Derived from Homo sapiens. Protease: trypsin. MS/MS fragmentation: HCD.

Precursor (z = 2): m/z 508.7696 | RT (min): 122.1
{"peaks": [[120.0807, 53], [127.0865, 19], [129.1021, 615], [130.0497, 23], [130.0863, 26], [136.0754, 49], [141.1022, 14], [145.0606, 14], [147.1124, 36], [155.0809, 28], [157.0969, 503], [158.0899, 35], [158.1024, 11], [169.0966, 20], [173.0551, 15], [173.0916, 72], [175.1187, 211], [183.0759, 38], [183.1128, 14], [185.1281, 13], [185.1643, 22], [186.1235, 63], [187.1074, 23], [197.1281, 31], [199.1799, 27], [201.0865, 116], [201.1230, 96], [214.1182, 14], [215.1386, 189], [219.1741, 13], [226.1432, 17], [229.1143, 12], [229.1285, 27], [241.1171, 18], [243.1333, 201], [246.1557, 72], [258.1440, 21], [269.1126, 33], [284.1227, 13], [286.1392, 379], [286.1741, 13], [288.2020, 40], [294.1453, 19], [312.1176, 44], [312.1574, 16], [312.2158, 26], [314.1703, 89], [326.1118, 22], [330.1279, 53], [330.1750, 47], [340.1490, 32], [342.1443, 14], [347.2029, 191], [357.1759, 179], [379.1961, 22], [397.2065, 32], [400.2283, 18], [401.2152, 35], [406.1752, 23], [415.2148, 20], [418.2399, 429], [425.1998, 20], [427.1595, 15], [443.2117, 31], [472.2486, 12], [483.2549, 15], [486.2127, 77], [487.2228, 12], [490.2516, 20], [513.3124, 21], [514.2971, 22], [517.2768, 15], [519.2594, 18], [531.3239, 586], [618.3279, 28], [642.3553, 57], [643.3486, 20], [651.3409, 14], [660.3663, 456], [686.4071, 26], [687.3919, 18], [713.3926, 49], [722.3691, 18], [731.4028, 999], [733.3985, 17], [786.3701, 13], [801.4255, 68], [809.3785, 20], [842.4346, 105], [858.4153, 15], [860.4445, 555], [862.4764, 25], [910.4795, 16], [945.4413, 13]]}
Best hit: (+43.01)-LEAELATAR
How sure: 99%
Formula: C42H73N13O16; Theoretical neutral mass: 1015.5298 Da; Precursor error: -5.1 ppm; Explained intensity: 81%; Source protein: Angiomotin (AMOT, Q4VCS5); Organism: Homo sapiens; Precursor neutral mass: 1015.525 Da; Residues whose order the peaks leave open: none
Marked peaks:
129.10: a(1)
155.08: int(AT-H2O)
157.10: b(1)
158.09: y(1)-NH3
158.10: b(1) M+1
173.09: int(AT)
175.12: y(1)
183.08: int(EA-H2O)
185.13: int(LA)
201.09: int(EA)
215.14: int(EL-CO)
229.13: y(2)-NH3
243.13: int(EL)
246.16: y(2)
258.14: a(2)
286.14: b(2)
286.17: int(LAT)
312.12: int(EAE-H2O)
314.17: int(AEL)
330.13: int(EAE)
330.18: y(3)-NH3
347.20: y(3)
357.18: b(3)
400.23: y(4)-H2O
401.22: y(4)-NH3
415.21: int(ELAT)
418.24: y(4)
443.21: int(EAEL)
513.31: y(5)-H2O
514.30: y(5)-NH3
531.32: y(5)
642.36: y(6)-H2O
660.37: y(6)
713.39: y(7)-H2O
731.40: y(7)
860.44: y(8)